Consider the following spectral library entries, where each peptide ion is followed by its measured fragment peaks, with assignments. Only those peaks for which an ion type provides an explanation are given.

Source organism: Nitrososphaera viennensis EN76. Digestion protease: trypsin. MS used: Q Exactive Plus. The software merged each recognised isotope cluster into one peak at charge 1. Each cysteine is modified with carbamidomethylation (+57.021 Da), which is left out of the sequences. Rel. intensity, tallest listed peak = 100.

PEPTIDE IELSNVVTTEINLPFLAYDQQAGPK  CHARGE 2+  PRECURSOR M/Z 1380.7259
214.1195 2 NV internal
243.1349 2 b2
301.1510 5 SNV internal
301.1856 4 y3
372.2241 3 y4
414.2370 3 LSNV internal
628.3441 16 y6
638.3470 2 b6-H2O
656.3597 16 b6
743.3773 5 y7
755.4335 5 b7
906.4326 4 y8
977.4680 16 y9
1090.5497 4 y10
1334.6764 100 y12
1426.7758 2 b13
1447.7535 8 y13
1561.8049 36 y14
1674.8811 25 y15
1904.9700 12 y17
2006.0519 17 y18
2105.0752 12 y19
Estimated confidence: 0.99

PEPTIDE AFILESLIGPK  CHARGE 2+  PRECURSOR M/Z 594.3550
84.0813 2 K-NH3 immonium
86.0970 100 L/I immonium
120.0810 46 F immonium
147.1125 2 y1
155.0819 1 GP internal
191.1177 80 a2
199.1806 16 IL-CO internal
219.1128 84 b2
227.1758 8 IL internal
243.1330 1 LE internal
244.1659 11 y2
301.1869 45 y3
312.1576 1 LES-H2O internal
330.1656 2 LES internal
332.1960 18 b3
414.2709 14 y4
443.2480 5 ILES internal
527.3542 4 y5
614.3867 23 y6
725.4199 3 y7-H2O
743.4289 53 y7
856.5140 81 y8
969.5974 35 y9
Estimated confidence: 0.99

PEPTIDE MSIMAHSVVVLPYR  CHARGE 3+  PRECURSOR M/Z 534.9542
136.0760 4 Y immonium
157.1075 1 y1-H2O
171.1487 3 VV-CO internal
173.1283 20 SI-CO internal
175.1190 29 y1
181.1089 3 AH-CO internal
191.0849 40 a2
199.1440 3 VV internal
201.0694 3 b2-H2O
201.1231 19 SI internal
207.0879 2 HS-H2O internal
209.1035 13 AH internal
217.1367 3 IM-CO internal
218.1209 3 y3 2+
219.0800 28 b2
225.0981 13 HS internal
245.1317 4 IM internal
261.1250 4 PY internal
278.1240 2 AHS-H2O internal
296.1364 2 AHS internal
314.1528 10 b3-H2O
321.1527 2 y2-NH3
324.1679 2 HSV internal
332.1641 13 b3
338.1812 4 y2
340.1418 13 MAH internal
418.2083 14 y3-NH3
427.1763 4 MAHS internal
435.2353 100 y3
453.2247 3 IMAH internal
548.3192 50 y4
570.8279 3 y10 2+
636.3532 4 y11 2+
647.3878 54 y5
727.4021 5 y13-H2O 2+
736.4009 4 y13 2+
746.4573 65 y6
758.3354 7 b7
845.5258 43 y7
857.3965 7 b8
932.5555 81 y8
956.4725 23 b9
1051.6072 11 y9-H2O
1069.6132 31 y9
1140.6501 8 y10
1271.6971 4 y11
Estimated confidence: 0.99